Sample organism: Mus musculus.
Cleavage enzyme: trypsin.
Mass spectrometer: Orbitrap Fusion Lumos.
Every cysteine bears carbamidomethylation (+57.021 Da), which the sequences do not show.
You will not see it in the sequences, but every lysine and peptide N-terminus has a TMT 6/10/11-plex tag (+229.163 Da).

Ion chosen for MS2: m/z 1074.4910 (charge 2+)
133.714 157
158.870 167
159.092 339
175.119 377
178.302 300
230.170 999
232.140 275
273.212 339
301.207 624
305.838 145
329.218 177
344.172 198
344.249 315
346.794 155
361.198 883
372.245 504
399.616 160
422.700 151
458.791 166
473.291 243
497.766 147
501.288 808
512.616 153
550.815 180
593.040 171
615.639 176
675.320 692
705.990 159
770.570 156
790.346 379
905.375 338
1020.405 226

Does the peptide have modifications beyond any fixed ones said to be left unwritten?
No, none.

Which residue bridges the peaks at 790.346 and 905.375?
The gap equals 115.029 and corresponds to aspartate (D), which has a residue mass of 115.027.

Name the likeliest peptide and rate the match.
AAEINGEVDDDDAGGEWR (confidence 0.99)

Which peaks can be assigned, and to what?
230.170 (tag ion) | 361.198 (y2) | 501.288 (b3) | 675.320 (y6) | 301.207 (b1) | 372.245 (b2) | 790.346 (y7) | 175.119 (y1) | 159.092 (imm W) | 273.212 (a1) | 905.375 (y8) | 344.249 (a2) | 473.291 (a3) | 1020.405 (y9) | 344.172 (y2-NH3)

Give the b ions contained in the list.
b1, b2 and b3.